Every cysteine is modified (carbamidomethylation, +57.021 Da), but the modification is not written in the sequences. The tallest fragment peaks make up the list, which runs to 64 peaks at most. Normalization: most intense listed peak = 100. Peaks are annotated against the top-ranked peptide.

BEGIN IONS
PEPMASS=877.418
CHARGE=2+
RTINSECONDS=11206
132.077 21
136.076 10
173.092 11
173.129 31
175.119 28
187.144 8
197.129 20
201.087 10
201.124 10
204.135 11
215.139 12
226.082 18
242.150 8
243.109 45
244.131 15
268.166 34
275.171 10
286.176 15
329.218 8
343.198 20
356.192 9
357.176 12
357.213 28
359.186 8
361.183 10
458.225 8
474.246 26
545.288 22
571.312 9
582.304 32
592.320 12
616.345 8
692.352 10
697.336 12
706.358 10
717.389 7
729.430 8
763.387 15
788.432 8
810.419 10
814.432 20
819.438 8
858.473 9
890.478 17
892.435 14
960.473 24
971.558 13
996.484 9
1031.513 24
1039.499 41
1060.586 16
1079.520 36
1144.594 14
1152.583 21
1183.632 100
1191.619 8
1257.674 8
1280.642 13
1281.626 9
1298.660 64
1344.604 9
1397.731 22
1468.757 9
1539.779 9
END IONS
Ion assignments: 175.119 (y1 +R); 706.358 (y6); 819.438 (y7 +L); 890.478 (y8 +A); 1060.586 (y10 +GI); 1191.619 (y11 +M)
Hits:
  M[Oxidation]ANETMGIALGMIETR [55%]
  MANETM[Oxidation]GIALGMIETR [35%]
Probably co-isolated: ITAAVDPDLELAAIADR/2 at m/z 877.47, with 215.139 (b2); 286.176 (b3); 357.213 (b4); 361.183 (y3); 571.312 (b6); 616.345 (y6); 729.430 (y7); 858.473 (y8); 971.558 (y9); 1183.632 (y11); 1298.660 (y12); 1397.731 (y13); 1468.757 (y14)

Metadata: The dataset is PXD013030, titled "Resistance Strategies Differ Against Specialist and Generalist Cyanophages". The proteins underwent trypsin digestion. The mass spectrometer used was Q Exactive, with HCD as the fragmentation method.